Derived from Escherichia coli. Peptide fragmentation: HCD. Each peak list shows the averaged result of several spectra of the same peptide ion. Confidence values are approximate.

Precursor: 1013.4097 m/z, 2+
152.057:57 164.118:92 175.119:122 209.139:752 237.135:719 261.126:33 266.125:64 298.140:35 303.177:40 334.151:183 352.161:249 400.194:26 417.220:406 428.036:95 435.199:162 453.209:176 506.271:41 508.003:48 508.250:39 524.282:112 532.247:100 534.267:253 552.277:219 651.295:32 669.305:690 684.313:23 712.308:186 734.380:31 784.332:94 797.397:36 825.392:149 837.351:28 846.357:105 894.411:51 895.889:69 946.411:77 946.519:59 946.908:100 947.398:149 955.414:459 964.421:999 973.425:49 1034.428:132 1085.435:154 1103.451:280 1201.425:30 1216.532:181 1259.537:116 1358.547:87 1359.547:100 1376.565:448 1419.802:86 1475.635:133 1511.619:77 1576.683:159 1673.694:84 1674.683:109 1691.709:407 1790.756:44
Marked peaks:
- prec-H3PO4^2+, 964.421
- a2, 209.139
- b2, 237.135
- y5, 669.305
- y11-H3PO4, 1376.565
- y14-H3PO4, 1691.709
- y3, 417.220
- y9-H3PO4, 1103.451
- b5-H2O, 534.267
- b3, 352.161
- b5, 552.277
- b6, 712.308
- b3-H2O, 334.151
- y10-H3PO4, 1216.532
- b4, 453.209
- b4-H2O, 435.199
- y13-H3PO4, 1576.683
- y7, 947.398
- b7, 825.392
- y12-H3PO4, 1475.635
- y8, 1034.428
- y1, 175.119
- b11-H3PO4, 1259.537
- a5, 524.282
- y14-H3PO4^2+, 846.357
- y4, 532.247
- y6, 784.332
- b13-H3PO4, 1511.619
- y15-H3PO4^2+, 895.889
- b8-H3PO4, 894.411
- y2, 303.177
- a7, 797.397
- y5-H2O, 651.295
- y9, 1201.425
- y3-NH3, 400.194
- a6, 684.313
Plausible peptides: {"HVDTVC(+57.02)IS(+79.97)SYDHDNQR": "fairly confident, 95%"}
Modifications: carbamidomethylation on C6 and phosphorylation on S8; Molecular formula: C79H121N26O33PS; Explained intensity: 80%; Protein match: Xanthine-guanine phosphoribosyltransferase (gpt, P0A9M5); Location: 54-69; Species: Escherichia coli